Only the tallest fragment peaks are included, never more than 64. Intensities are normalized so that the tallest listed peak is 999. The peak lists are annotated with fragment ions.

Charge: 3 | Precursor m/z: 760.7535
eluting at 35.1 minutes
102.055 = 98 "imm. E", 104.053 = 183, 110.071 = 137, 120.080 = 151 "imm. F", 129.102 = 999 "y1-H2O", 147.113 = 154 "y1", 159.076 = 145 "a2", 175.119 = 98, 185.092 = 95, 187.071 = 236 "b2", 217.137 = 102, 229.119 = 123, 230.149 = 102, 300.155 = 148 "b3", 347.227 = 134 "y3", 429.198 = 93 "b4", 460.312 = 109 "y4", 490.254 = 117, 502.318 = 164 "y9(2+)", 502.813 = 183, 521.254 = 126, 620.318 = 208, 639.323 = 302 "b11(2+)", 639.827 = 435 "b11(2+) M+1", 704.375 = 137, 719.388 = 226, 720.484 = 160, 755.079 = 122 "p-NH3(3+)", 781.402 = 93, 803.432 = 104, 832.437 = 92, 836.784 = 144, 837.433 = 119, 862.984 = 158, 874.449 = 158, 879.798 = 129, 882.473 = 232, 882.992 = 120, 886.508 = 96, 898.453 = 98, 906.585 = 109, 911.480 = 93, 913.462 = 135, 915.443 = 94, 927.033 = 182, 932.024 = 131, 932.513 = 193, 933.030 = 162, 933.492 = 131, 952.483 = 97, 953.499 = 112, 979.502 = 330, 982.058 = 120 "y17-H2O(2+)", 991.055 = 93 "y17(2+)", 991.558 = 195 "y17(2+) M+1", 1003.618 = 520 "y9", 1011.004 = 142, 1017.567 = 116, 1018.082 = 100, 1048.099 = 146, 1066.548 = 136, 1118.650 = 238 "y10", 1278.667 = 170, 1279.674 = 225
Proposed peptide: GEIEKFQTTKDPSVFLLSLK
Match confidence: 99%
PTMs: none
Cleavages seen: 8 of 19
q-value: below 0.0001
Taxon: Akkermansia muciniphila
Neutral mass: 2279.239 Da
Residues whose order the peaks leave open: G1-E2, K5-K10, P12-L16, S18-L19

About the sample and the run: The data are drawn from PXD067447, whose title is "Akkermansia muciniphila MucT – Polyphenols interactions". Organism: Akkermansia muciniphila ATCC BAA-835. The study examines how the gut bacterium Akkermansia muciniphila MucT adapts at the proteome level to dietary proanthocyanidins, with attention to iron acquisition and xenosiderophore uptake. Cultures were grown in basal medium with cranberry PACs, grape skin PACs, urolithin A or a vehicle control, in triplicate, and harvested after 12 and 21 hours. Experimental condition: strain: MucT (ATCC BAA-835); material: cells; medium: basal medium; treatment: vehicle control; time: 21 h. The protease here was trypsin. Tandem mass spectra were obtained on Orbitrap Exploris 480 by means of HCD fragmentation.